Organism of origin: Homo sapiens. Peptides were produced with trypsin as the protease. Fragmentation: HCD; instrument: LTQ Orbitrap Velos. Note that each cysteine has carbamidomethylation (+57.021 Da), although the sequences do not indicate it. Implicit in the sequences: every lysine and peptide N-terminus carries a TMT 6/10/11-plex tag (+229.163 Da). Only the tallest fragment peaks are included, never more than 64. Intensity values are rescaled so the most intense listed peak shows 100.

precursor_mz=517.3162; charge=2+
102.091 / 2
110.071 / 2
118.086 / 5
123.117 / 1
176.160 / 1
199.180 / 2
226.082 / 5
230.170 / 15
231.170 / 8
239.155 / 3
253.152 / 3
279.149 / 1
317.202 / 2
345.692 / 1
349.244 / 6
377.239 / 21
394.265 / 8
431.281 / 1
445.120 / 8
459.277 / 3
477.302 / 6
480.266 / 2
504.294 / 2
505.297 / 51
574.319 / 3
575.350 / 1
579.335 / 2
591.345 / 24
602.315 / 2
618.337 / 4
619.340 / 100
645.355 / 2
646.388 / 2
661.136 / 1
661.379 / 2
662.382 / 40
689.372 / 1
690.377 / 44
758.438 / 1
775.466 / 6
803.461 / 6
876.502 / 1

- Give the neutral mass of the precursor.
  Multiplying (m/z − 1.00728) by 2 gives a neutral mass of 1032.618 Da.

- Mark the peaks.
  118.09  y1
231.17  y2
377.24  b1
505.30  b2
619.34  b3
690.38  b4
803.46  b5
602.32  b3-17
349.24  a1
477.30  a2
591.35  a3
662.38  a4
775.47  a5
230.17  cleaved tag

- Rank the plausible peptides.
  FQNALLV
Probability: 85%
Not ruled out: FQNALIV 15%
The sequence fits with Ile and with Leu.

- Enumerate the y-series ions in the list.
  y1 and y2.